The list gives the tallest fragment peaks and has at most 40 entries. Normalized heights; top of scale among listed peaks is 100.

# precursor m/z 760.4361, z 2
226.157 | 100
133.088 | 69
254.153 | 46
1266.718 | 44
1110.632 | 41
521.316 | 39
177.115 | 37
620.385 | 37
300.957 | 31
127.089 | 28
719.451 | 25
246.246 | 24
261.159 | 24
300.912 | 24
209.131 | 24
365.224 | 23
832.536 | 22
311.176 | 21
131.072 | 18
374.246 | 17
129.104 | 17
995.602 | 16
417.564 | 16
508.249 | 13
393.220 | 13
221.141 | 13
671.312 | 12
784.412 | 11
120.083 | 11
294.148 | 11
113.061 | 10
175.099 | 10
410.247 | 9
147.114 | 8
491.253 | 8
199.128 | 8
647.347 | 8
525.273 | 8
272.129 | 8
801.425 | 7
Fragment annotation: 147.114: y1 +K | 261.159: y2 +N | 374.246: y3 +L | 521.316: y4 +F | 620.385: y5 +V | 719.451: y6 +V | 832.536: y7 +L | 995.602: y8 +Y | 1110.632: y9 +D | 1266.718: y11 +GV | 254.153: b2 +(+26)-QV | 311.176: b3 +G | 410.247: b4 +V | 525.273: b5 +D | 801.425: b7 +YL | 129.104: y1-H2O | 294.148: b3-NH3 | 393.220: b4-NH3 | 508.249: b5-NH3 | 671.312: b6-NH3 | 127.089: a1 | 226.157: a2 | 272.129: int GVD | 491.253: int VDYL | 120.083: imm(F)
Ranking: {"(+26)-QVGVDYLVVFLNK": 0.55}
Precursor neutral mass: 1518.858 Da

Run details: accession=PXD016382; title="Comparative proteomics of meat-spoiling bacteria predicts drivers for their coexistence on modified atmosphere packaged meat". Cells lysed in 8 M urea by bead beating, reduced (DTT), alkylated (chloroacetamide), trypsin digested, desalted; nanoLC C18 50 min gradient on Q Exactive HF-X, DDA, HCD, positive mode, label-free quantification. The sample: material: bacterial cells; medium: meat simulation medium; time: exponential growth phase. The peptides come from proteins digested with trypsin. MS/MS on Q Exactive HF-X, fragmentation by HCD.